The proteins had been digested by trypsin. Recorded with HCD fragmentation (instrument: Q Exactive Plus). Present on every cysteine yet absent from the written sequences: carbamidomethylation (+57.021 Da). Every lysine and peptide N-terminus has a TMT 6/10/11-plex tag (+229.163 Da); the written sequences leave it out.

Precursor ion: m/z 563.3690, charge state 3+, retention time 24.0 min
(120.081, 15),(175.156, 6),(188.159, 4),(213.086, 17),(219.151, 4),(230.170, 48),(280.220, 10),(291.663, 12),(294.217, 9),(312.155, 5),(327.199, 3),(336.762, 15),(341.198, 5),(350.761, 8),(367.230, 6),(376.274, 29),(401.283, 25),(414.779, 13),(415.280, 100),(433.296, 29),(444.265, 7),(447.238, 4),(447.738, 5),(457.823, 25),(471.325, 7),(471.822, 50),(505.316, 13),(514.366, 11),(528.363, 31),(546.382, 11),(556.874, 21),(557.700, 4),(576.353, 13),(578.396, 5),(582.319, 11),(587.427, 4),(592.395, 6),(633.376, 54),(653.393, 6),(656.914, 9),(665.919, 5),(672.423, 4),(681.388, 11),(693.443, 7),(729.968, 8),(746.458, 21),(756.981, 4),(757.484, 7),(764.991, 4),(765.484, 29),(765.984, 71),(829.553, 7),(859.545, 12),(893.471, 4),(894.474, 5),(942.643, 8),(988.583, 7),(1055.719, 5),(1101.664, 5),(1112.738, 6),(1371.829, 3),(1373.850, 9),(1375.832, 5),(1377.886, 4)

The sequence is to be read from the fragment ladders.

A precursor at m/z 563.3690 with charge 3+ means a neutral mass of 1687.085 Da.

y series, read from the C-terminus, starting from water plus a proton (19.018):
y1 376.274: +357.256 = K(+229.16)
y2 505.316: +129.042 = E
y3 576.353: +71.037 = A
y4 633.376: +57.023 = G
y5 746.458: +113.082 = L/I
y6 859.545: +113.087 = L/I
y7 988.583: +129.038 = E
y8 1101.664: +113.081 = L/I
Delta (MH+ - last y): 586.43 = K(+229.16) with the terminal +229.16

Beginning at a proton (1.007), read the b ions from the N-terminus:
b1 587.427: +586.420 = K(+229.16) with the terminal +229.16
b3 829.553: +242.126 = a gap that may be E + L/I (this step gives no order)
b4 942.643: +113.090 = L/I
b5 1055.719: +113.076 = L/I
b6 1112.738: +57.019 = G
Interval from the last b ion to the full peptide (MH+ less H2O): 557.34 = a stretch that the mass alone does not identify

The matched sequence, KLELLGAEK, has a theoretical mass of 1687.085 Da. The masses do not tell L from I, so that choice is not read from the ladders.

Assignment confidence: 99%
Interpreted peaks:
cleaved tag: 230.170
b1(2+): 294.217
b2(2+): 350.761
y1: 376.274
b3(2+): 415.280
b4(2+): 471.822
y2: 505.316
b5(2+): 528.363
b6(2+): 556.874
y3: 576.353
b1: 587.427
b7(2+): 592.395
y4: 633.376
b8(2+): 656.914
y5: 746.458
b3: 829.553
y6: 859.545
b4: 942.643
y7: 988.583
b5: 1055.719
y8: 1101.664
b6: 1112.738